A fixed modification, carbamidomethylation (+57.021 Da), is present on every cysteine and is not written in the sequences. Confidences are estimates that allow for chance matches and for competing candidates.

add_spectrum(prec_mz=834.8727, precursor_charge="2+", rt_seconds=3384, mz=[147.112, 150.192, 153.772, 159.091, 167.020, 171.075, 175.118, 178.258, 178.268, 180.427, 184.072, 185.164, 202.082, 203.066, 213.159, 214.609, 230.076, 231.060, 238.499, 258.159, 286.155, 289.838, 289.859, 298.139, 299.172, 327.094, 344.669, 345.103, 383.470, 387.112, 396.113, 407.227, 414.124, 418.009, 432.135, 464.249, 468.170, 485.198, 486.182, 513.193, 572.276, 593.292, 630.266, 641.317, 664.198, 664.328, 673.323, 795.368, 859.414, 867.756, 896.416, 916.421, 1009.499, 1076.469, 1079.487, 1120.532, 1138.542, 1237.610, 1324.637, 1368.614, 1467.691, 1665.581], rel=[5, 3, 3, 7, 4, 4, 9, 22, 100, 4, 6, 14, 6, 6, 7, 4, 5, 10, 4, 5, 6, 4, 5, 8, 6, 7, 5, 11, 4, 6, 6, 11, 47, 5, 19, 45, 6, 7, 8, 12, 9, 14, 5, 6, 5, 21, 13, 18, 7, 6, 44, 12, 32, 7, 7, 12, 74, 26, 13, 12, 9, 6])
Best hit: DDNSVELTMAEGPYK, almost certain, 99%
Explained intensity: 54%; Cleavages seen: 12 of 14; Protein match: Neutral alpha-glucosidase AB (GANAB, A0A096MPA8); Order taken from the database: P13-Y14
Peak identities: 147.112 = y1, 407.227 = y3, 464.249 = y4, 593.292 = y5, 664.328 = y6, 795.368 = y7, 896.416 = y8, 1009.499 = y9, 1138.542 = y10, 1237.610 = y11, 1324.637 = y12, 231.060 = b2, 345.103 = b3, 432.135 = b4, 1120.532 = y10-H2O, 327.094 = b3-H2O, 414.124 = b4-H2O, 513.193 = b5-H2O, 203.066 = a2, 184.072 = internal-NS-H2O, 202.082 = internal-NS, 230.076 = internal-DN

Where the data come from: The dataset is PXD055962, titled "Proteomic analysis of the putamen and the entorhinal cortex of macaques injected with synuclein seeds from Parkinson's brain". Sample conditions: organism: Papio (baboon). Digest: trypsin. The fragmentation method was HCD, and the measurements were made on Orbitrap Fusion Lumos.